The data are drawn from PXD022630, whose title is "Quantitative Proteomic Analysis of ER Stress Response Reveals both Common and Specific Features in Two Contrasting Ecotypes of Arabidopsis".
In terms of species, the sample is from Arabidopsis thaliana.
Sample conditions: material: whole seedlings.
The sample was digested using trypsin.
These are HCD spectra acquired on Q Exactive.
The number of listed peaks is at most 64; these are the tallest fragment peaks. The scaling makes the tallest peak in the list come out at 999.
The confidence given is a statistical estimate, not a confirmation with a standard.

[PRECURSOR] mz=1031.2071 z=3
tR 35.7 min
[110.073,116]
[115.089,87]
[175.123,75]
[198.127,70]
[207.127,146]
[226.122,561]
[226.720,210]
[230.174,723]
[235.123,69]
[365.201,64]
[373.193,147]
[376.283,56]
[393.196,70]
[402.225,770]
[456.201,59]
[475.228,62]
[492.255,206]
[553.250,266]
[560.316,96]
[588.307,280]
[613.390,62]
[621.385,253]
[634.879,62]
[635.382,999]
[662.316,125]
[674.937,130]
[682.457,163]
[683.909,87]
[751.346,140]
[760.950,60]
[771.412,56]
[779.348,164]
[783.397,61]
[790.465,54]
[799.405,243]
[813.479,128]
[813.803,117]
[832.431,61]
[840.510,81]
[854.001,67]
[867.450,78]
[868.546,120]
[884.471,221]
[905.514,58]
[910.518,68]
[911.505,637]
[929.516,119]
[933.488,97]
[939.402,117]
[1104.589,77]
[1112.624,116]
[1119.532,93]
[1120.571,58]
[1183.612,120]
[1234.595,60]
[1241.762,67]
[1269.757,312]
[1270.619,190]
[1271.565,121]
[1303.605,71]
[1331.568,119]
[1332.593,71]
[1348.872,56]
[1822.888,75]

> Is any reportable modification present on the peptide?
Affirmative: a TMT 6/10/11-plex tag on the N-terminus and a TMT 6/10/11-plex tag on K7.

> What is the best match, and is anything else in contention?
{"(+229.16)-GDWPNIK(+229.16)PPGWDPSSDTGPHPQFT": "99%"}

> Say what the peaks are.
635.382 → b7++
402.225 → b2+
230.174 → whole tag
911.505 → b12++
226.122 → internal PQ
1269.757 → b7+
588.307 → b3+
553.250 → internal PPGWD
799.405 → b5+
492.255 → y4+
682.457 → internal PNIK(+229.16)
373.193 → internal PQF
207.127 → internal PH-CO
1183.612 → b18++
110.073 → immonium H
560.316 → a3+
683.909 → b8++
1104.589 → b16++
198.127 → internal PQ-CO
393.196 → internal TGPH
235.123 → internal PH
1241.762 → a7+
854.001 → b11++
475.228 → y4-NH3+
783.397 → y7+
760.950 → b10++
456.201 → internal PGWD
771.412 → a5+